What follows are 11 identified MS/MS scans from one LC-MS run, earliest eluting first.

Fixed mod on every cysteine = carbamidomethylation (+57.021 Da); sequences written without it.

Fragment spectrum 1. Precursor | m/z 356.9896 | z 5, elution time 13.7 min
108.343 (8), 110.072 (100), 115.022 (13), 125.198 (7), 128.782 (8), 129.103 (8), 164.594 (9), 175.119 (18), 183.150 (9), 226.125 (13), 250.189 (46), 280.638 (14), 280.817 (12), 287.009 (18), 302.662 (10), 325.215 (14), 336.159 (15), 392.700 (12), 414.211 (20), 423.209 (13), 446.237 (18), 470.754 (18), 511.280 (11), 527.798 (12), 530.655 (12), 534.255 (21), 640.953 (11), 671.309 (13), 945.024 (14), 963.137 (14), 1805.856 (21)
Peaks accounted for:
175.119  y1 +R
534.255  y4 +ETE
671.309  y5 +H
336.159  y5 2+
392.700  y6 2+ +I
423.209  b3 +REH
280.638  b4 2+ +H
110.072  Imm-H
Leading candidate: REHHVQPIIHETER (probable, 90%)
Calculated mass: 1779.9129 Da | Cleavages seen: 6 of 13

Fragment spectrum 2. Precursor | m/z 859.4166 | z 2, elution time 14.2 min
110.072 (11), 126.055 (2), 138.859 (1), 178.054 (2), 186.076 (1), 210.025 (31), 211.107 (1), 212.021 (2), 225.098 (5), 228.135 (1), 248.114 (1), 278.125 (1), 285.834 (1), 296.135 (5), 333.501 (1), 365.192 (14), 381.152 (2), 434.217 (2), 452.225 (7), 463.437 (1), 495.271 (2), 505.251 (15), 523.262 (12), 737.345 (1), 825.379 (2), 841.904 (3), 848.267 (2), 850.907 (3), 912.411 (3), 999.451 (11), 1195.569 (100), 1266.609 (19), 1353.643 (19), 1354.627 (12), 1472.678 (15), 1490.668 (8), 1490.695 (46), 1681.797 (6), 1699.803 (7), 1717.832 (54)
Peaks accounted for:
825.379  y9
912.411  y10 +S
999.451  y11 +S
1195.569  y13 +PV
1266.609  y14 +A
1353.643  y15 +S
1490.695  y16 +H
228.135  b2 +VQ
365.192  b3 +H
452.225  b4 +S
523.262  b5 +A
1472.678  y16-H2O
737.345  y16-NH3 2+
211.107  b2-NH3
434.217  b4-H2O
505.251  b5-H2O
495.271  a5
850.907  precursor-NH3 2+
1717.832  precursor
225.098  HS internal
278.125  HSA-H2O internal
296.135  HSA internal
110.072  Imm-H
Leading candidate: VQHSAPVSSGGSGGYATR (probable, 90%)
Calculated mass: 1716.8180 Da | Cleavages seen: 7 of 17

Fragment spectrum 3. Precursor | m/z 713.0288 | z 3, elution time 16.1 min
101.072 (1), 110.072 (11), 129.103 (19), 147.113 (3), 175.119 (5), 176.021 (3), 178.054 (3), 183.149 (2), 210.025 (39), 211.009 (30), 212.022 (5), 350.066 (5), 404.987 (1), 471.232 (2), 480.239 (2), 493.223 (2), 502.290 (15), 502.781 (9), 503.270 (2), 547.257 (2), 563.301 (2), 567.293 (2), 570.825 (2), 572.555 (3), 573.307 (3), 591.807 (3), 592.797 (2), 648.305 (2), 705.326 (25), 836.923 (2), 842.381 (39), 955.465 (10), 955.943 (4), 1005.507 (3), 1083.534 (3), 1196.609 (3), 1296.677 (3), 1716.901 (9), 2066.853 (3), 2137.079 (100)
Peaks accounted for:
175.119  y1 +R
547.257  y5
648.305  y6 +T
705.326  y7 +G
842.381  y8 +H
471.232  y9 2+ +V
1083.534  y11 +AA
591.807  y12 2+ +V
955.465  b9
563.301  b11 2+ +VA
1196.609  b12 +A
2137.079  precursor
101.072  Imm-Q
110.072  Imm-H
Leading candidate: KVAQEQGVDVAAVHGTGSNNR (probable, 90%)
Calculated mass: 2136.0672 Da | Cleavages seen: 9 of 20

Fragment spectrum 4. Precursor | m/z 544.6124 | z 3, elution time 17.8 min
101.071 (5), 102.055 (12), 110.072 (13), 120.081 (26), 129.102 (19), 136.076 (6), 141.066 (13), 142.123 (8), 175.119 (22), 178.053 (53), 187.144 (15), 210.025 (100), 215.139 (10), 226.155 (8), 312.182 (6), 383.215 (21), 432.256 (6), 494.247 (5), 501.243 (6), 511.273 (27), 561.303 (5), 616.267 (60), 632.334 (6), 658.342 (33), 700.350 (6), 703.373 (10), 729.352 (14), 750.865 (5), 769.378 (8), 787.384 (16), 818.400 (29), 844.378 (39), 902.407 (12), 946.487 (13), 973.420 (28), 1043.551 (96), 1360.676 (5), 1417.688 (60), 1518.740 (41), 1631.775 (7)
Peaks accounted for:
175.119  y1 +R
432.256  y4 +GSI
561.303  y5 +E
632.334  y6 +A
703.373  y7 +A
818.400  y8 +D
946.487  y9 +K
1043.551  y10 +P
1360.676  y13 +TTD
1417.688  y14 +G
1518.740  y15 +T
215.139  b2 +LT
729.352  b15 2+
700.350  y14-H2O 2+
750.865  y15-H2O 2+
187.144  a2
102.055  Imm-E
Leading candidate: LTGTTDPKDAAEGSIR (confident, 99%)
Calculated mass: 1630.8162 Da | Cleavages seen: 11 of 15

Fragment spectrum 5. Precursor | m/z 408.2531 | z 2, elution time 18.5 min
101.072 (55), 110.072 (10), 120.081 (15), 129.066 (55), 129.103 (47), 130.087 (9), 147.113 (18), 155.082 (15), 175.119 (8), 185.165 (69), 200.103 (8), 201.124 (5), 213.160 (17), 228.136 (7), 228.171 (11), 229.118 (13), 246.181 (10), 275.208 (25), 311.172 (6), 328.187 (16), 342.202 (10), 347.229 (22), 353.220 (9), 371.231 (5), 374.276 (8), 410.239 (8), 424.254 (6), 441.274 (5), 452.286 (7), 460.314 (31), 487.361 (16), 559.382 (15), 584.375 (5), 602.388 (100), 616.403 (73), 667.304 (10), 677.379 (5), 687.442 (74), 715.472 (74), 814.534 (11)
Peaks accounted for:
147.113  y1 +K
246.181  y2 +V
347.229  y3 +T
460.314  y4 +I
559.382  y5 +V
616.403  y6 +G
687.442  y7 +A
129.066  b2 +GA
200.103  b3 +A
129.103  y1-H2O
130.087  y1-NH3
228.171  y2-H2O
371.231  y8-NH3 2+
101.072  a2
185.165  VI-CO internal
201.124  TV internal
213.160  VI internal
228.136  AGV internal
Leading candidate: GAAGVITVK (confident, 99%)
Calculated mass: 814.4913 Da | Cleavages seen: 7 of 8

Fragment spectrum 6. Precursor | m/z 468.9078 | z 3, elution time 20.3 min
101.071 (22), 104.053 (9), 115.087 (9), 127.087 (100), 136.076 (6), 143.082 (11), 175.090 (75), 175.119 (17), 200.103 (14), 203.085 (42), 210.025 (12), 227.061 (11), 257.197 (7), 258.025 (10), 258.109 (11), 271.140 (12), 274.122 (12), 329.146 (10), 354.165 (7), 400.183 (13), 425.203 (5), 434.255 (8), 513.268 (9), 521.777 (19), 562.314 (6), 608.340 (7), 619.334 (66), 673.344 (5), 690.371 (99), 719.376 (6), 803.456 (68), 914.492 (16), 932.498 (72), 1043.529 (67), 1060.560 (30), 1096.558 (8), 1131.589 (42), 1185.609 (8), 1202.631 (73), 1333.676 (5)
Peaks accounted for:
175.119  y1 +R
434.255  y3 +MK
562.314  y4 +Q
619.334  y5 +G
690.371  y6 +A
803.456  y7 +L
932.498  y8 +E
1060.560  y9 +Q
1131.589  y10 +A
1202.631  y11 +A
1333.676  y12 +M
203.085  b2 +AM
274.122  b3 +A
673.344  y6-NH3
914.492  y8-H2O
1043.529  y9-NH3
521.777  y9-H2O 2+
1185.609  y11-NH3
175.090  a2
115.087  AA-CO internal
143.082  AA internal
200.103  AQ internal
258.109  QE internal
271.140  AAQ internal
329.146  AQE internal
400.183  AAQE internal
101.071  Imm-Q
104.053  Imm-M
Leading candidate: AMAAQELAGQMKR (confident, 99%)
Calculated mass: 1403.7013 Da | Cleavages seen: 11 of 12

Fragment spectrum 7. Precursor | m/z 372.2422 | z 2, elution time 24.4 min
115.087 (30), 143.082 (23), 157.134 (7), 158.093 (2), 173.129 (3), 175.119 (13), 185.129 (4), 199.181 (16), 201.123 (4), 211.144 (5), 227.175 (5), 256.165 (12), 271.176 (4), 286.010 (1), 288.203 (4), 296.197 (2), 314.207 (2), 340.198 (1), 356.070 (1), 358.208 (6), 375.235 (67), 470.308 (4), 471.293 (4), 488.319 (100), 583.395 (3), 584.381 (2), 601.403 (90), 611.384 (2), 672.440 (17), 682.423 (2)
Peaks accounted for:
175.119  y1 +R
288.203  y2 +I
375.235  y3 +S
488.319  y4 +L
601.403  y5 +L
672.440  y6 +A
143.082  b2 +AA
256.165  b3 +L
158.093  y1-NH3
271.176  y2-NH3
358.208  y3-NH3
470.308  y4-H2O
471.293  y4-NH3
583.395  y5-H2O
584.381  y5-NH3
115.087  a2
157.134  AL-CO internal
173.129  LS-CO internal
185.129  AL internal
199.181  LL-CO internal
201.123  LS internal
227.175  LL internal
296.197  LLS-H2O internal
314.207  LLS internal
Leading candidate: AALLSIR (confident, 98%)
Calculated mass: 742.4701 Da | Cleavages seen: 6 of 6

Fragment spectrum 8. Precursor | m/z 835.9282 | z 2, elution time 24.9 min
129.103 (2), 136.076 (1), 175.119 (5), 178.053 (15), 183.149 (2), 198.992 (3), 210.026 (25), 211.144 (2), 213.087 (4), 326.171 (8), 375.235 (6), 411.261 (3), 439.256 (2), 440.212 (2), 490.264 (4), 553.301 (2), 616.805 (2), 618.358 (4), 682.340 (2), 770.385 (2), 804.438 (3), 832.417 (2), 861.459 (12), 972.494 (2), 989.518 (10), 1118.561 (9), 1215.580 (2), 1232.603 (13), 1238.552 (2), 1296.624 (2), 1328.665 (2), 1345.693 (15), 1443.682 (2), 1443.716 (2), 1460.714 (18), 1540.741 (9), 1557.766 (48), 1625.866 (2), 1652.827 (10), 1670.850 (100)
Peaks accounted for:
175.119  y1 +R
375.235  y3 +TV
490.264  y4 +D
618.358  y5 +K
804.438  y6 +W
861.459  y7 +G
989.518  y8 +Q
1118.561  y9 +E
1232.603  y10 +N
616.805  y10 2+
1345.693  y11 +L
1460.714  y12 +D
1557.766  y13 +P
211.144  b2 +LP
326.171  b3 +D
439.256  b4 +L
553.301  b5 +N
682.340  b6 +E
1296.624  b11
972.494  y8-NH3
1215.580  y10-NH3
1328.665  y11-NH3
1443.682  y12-NH3
1540.741  y13-NH3
770.385  y13-H2O 2+
183.149  a2
411.261  a4
1670.850  precursor
213.087  PD internal
440.212  PDLN internal
Leading candidate: LPDLNEQGWKDTVR (confident, 99%)
Calculated mass: 1669.8424 Da | Cleavages seen: 12 of 13

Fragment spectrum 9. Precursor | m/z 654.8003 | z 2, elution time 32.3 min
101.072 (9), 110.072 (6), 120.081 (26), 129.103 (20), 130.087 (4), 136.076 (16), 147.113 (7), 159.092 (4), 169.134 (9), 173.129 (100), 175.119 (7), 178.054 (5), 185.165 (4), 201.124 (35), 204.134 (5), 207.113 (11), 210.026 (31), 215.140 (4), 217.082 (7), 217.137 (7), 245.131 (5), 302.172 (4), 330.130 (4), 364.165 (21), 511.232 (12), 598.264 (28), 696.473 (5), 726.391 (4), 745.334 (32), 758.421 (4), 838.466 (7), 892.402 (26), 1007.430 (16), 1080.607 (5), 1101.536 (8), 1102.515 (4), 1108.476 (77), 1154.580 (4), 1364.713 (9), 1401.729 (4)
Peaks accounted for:
147.113  y1 +K
204.134  y2 +G
364.165  y3 +C
511.232  y4 +F
598.264  y5 +S
745.334  y6 +F
892.402  y7 +F
1007.430  y8 +D
1108.476  y9 +T
201.124  b2 +TV
302.172  b3 +T
129.103  y1-H2O
130.087  y1-NH3
173.129  a2
217.082  TD internal
120.081  Imm-F
Leading candidate: TVTDFFSFCGK (confident, 99%)
Calculated mass: 1307.5856 Da | Cleavages seen: 9 of 10

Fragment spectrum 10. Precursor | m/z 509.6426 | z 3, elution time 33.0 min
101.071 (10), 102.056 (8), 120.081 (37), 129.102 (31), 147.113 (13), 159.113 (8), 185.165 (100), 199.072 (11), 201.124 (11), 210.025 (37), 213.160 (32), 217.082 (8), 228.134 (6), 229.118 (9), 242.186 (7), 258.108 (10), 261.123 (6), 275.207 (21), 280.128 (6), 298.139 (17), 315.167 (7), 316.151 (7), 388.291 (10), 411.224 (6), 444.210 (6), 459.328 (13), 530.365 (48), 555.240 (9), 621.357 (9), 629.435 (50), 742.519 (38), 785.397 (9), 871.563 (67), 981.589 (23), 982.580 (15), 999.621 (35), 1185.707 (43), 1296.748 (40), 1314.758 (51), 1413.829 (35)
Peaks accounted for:
147.113  y1 +K
275.207  y2 +K
388.291  y3 +L
459.328  y4 +A
530.365  y5 +A
629.435  y6 +V
742.519  y7 +L
871.563  y8 +E
999.621  y9 +Q
1185.707  y11 +SV
1314.758  y12 +E
1413.829  y13 +V
213.160  b2 +IV
785.397  b7
129.102  y1-H2O
982.580  y9-NH3
1296.748  y12-H2O
411.224  b4-H2O
185.165  a2
199.072  ES-H2O internal
201.124  VE-CO internal
217.082  ES internal
228.134  VQ internal
229.118  VE internal
242.186  LK internal
258.108  QE internal
298.139  VES-H2O internal
315.167  SVQ internal
316.151  VES internal
444.210  ESVQ internal
101.071  Imm-Q
102.056  Imm-E
Leading candidate: IVESVQELVAALKK (confident, 99%)
Calculated mass: 1525.9079 Da | Cleavages seen: 12 of 13

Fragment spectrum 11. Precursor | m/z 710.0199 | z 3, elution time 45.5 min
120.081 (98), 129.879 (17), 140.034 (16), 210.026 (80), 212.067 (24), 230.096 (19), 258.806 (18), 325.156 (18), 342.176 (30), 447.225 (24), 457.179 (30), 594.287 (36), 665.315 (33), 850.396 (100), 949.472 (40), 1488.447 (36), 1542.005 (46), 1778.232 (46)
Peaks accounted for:
447.225  y4
594.287  y5 +F
665.315  y6 +A
850.396  y8 +NA
949.472  y9 +V
342.176  b3 +NNL
212.067  b2-NH3
325.156  b3-NH3
120.081  Imm-F
Leading candidate: NNLASTFVNAFVNAAFGQDK (probable, 90%)
Calculated mass: 2127.0385 Da | Cleavages seen: 6 of 19

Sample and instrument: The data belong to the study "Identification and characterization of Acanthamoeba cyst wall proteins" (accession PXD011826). Source species: Acanthamoeba castellanii str. Neff. Conditions of this sample: strain: Neff; material: purified mature cyst walls. Enzymatic digestion was performed using trypsin.